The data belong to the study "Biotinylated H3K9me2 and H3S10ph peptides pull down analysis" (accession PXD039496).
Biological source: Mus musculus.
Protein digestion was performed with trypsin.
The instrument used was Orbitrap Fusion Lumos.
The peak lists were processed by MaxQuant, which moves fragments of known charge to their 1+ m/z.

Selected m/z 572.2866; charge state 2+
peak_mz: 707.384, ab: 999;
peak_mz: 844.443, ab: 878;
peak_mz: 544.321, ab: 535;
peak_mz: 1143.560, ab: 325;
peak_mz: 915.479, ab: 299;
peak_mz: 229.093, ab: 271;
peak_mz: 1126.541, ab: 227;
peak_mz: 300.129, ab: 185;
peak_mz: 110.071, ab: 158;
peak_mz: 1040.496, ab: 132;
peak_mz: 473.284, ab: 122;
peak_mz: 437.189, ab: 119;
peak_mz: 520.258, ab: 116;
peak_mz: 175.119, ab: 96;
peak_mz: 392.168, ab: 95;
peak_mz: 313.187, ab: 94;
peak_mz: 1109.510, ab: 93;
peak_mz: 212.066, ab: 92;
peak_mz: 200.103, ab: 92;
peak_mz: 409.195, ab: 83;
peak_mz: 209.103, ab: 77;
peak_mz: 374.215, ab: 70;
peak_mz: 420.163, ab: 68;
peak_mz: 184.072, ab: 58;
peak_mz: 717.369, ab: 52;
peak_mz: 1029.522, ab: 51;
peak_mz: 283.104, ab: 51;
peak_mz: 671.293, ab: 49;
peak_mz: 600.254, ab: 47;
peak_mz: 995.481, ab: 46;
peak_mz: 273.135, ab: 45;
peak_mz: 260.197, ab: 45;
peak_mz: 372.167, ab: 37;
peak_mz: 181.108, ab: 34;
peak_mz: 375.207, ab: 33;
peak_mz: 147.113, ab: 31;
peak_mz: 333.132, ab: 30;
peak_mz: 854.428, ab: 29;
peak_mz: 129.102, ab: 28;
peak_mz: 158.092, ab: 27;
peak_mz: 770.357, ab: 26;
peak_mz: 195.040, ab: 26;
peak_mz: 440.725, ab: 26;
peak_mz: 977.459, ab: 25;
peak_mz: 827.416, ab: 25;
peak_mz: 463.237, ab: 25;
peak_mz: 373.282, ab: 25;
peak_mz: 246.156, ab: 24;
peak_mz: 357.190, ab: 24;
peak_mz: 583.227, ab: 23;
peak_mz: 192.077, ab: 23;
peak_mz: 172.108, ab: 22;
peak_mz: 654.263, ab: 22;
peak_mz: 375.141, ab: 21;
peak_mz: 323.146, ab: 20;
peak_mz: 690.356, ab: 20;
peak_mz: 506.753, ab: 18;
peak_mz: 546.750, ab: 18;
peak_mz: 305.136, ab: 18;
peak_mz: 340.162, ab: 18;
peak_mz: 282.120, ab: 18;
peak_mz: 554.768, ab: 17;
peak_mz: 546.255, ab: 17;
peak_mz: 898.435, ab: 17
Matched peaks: 175.119 [y1 +R], 246.156 [y2 +A], 374.215 [y3 +Q], 473.284 [y4 +V], 544.321 [y5 +A], 707.384 [y6 +Y], 844.443 [y7 +H], 915.479 [y8 +A], 1029.522 [y9 +N], 229.093 [b2 +NN], 300.129 [b3 +A], 437.189 [b4 +H], 600.254 [b5 +Y], 671.293 [b6 +A], 770.357 [b7 +V], 158.092 [y1-NH3], 357.190 [y3-NH3], 690.356 [y6-NH3], 827.416 [y7-NH3], 506.753 [y9-NH3++], 212.066 [b2-NH3], 282.120 [b3-H2O], 283.104 [b3-NH3], 420.163 [b4-NH3], 583.227 [b5-NH3], 654.263 [b6-NH3], 409.195 [a4], 1143.560 [precursor], 172.108 [internal QA-CO], 181.108 [internal AH-CO], 200.103 [internal QA], 209.103 [internal AH], 323.146 [internal NAH], 372.167 [internal AHY], 110.071 [imm(H)]
Sequences that fit:
  NNAHYAVQAR (99%)
Molecular formula: C48H74N18O15 | Calculated monoisotopic mass: 1142.5581 Da | Precursor mass error: +0.5 ppm | Bond coverage: 9 of 9 | Measured neutral mass: 1142.559 Da